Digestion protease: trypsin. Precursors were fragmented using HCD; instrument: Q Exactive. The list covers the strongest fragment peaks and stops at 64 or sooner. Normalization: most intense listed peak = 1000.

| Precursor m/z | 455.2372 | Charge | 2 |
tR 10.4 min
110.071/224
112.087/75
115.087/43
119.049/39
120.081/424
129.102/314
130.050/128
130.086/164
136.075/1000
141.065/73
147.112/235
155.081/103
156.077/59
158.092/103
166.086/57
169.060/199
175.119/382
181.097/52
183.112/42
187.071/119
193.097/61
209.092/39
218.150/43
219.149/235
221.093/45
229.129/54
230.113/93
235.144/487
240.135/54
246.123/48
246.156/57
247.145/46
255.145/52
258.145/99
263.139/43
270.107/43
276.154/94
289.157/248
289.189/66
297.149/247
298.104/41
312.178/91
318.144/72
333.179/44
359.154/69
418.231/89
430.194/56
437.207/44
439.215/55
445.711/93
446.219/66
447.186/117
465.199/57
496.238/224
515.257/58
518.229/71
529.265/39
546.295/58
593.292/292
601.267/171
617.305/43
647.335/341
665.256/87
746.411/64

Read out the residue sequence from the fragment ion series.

The 2+ precursor at m/z 455.2372 corresponds to a neutral mass of 908.460 Da.

y series | from C-terminus | start H2O + H+ (19.018):
y1 147.112: +128.094 = K
y2 218.150: +71.038 = A
y3 289.189: +71.039 = A
y4 418.231: +129.042 = E
y5 546.295: +128.064 = Q
y6 647.335: +101.040 = T
y7 746.411: +99.076 = V
Interval from the last y ion to the full peptide (MH+): 163.06 = Y

The peptide that matches is YVTQEAAK, with a calculated mass of 908.460 Da.

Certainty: 0.99
Fragment annotation: 147.112 is y1 | 218.150 is y2 | 289.189 is y3 | 418.231 is y4 | 546.295 is y5 | 647.335 is y6 | 746.411 is y7 | 263.139 is b2 | 129.102 is y1-H2O | 130.086 is y1-NH3 | 529.265 is y5-NH3 | 235.144 is a2 | 359.154 is TQE internal | 430.194 is TQEA internal | 136.075 is Imm-Y